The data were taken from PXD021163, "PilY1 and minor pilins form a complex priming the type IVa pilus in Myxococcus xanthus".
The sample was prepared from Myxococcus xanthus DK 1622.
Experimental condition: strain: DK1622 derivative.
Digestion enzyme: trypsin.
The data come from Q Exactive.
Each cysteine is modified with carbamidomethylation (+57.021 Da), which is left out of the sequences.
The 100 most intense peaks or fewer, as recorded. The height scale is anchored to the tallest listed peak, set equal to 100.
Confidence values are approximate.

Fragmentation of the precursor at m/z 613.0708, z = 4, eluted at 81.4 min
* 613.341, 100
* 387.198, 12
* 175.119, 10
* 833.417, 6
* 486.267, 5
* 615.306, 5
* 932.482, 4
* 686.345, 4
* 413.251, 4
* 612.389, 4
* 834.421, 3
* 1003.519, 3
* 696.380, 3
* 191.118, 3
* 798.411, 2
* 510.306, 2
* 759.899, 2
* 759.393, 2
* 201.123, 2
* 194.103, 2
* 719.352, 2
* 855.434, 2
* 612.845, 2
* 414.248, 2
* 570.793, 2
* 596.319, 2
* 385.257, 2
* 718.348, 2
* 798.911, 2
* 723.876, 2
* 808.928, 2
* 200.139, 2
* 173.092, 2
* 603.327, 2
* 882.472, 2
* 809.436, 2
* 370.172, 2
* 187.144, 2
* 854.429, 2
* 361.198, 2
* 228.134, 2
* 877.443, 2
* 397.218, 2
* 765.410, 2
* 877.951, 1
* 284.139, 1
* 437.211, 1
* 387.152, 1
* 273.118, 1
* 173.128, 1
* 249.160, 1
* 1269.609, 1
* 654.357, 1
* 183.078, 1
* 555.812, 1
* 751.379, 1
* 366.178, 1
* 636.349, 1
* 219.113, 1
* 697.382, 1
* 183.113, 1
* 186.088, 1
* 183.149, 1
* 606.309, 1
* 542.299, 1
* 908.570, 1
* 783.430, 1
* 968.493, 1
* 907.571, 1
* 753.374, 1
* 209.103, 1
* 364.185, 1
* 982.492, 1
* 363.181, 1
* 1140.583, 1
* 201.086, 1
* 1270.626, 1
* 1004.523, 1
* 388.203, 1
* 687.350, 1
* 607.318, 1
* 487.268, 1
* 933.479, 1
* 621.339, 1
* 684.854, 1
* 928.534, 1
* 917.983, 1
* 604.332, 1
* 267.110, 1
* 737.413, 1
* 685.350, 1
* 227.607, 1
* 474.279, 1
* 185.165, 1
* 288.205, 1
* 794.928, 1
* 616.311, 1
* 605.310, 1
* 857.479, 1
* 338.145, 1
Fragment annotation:
  175.12 y1
  387.20 y3
  194.10 y3++
  486.27 y4
  615.31 y5
  686.35 y6
  833.42 y7
  932.48 y8
  1003.52 y9
  1140.58 y10
  570.79 y10++
  1269.61 y11
  684.85 y12++
  798.41 y14++
  877.44 y16++
  413.25 b5
  510.31 b6
  696.38 b7
  968.49 b10
  723.88 b14++
  759.39 b15++
  808.93 b16++
  882.47 b17++
  917.98 b18++
  982.49 b19++
  273.12 y2-NH3
  370.17 y3-NH3
  765.41 b8-H2O
  385.26 a5
  173.09 int(AE-CO)
  183.08 int(AE-H2O)
  186.09 int(AN)
  191.12 int(FA-CO)
  200.14 int(NL-CO)
  201.09 int(AE)
  209.10 int(HA)
  219.11 int(FA)
  228.13 int(NL)
  267.11 int(EH)
  284.14 int(PW)
  338.15 int(EHA)
  366.18 int(VEH)
  437.21 int(VEHA)
  388.20 y3 M+1
  487.27 y4 M+1
  616.31 y5 M+1
  685.35 y12++ M+1
  687.35 y6 M+1
  697.38 b7 M+1
  759.90 b15++ M+1
  798.91 y14++ M+1
  809.44 b16++ M+1
  834.42 y7 M+1
  877.95 y16++ M+1
  933.48 y8 M+1
  1004.52 y9 M+1
Ranked matches:
- KVGGAPWSANLVEHAVFAEVPDR: 0.99
Formula: C111H169N31O32
Monoisotopic mass: 2448.2550 Da
Bond coverage: 16 of 22
From protein: Terpene synthase (MXAN_6247, Q1CYZ7)
Residues: 196-218
Organism: Myxococcus xanthus
Neutral mass: 2448.254 Da
Residues the ladder does not order: K1-A5, S8-A9, P21-D22